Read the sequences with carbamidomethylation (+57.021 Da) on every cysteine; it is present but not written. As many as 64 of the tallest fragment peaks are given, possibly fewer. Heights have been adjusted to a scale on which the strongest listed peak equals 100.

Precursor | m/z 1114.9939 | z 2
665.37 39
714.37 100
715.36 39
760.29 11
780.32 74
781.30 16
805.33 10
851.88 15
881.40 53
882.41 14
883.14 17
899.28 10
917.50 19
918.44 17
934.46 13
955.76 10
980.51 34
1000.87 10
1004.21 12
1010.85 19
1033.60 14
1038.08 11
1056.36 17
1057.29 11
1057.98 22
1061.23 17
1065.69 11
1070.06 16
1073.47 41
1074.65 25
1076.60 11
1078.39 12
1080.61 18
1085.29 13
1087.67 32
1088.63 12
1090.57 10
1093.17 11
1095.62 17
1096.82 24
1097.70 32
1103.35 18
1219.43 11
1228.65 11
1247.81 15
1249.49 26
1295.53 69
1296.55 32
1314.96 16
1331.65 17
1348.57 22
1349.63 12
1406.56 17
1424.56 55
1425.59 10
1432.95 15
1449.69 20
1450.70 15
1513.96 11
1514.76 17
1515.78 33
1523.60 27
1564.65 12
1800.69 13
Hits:
1) IWENYVEGEEVTN[Deamidated]GSASESK, 90%
Formula: C95H141N23O39; Theoretical neutral mass: 2227.9757 Da; Mass error: -1.1 ppm; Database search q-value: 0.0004; Precursor neutral mass: 2227.973 Da; Residues whose order the peaks leave open: I1-E3, N4-Y5, G8-E10, G14-K20
Assigned peaks: y8 780.32, y13 1295.53, y14 1424.56, y9 881.40, y7 665.37, y10 980.51, y13 isotope 1296.55, y15 1523.60, b10 1249.49, b11 1348.57, b12 1449.69, b9-NH3 1103.35, b11-NH3 1331.65, y14-H2O 1406.56, y8 isotope 781.30, b12 isotope 1450.70, y9 isotope 882.41, b7 934.46, y17 1800.69, b11 isotope 1349.63, b13 1564.65, y14 isotope 1425.59, b6 805.33

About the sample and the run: The enzyme used for digestion was trypsin. Method used for fragmentation: CID. Fragments were measured at unit resolution, so match them within 0.5 m/z.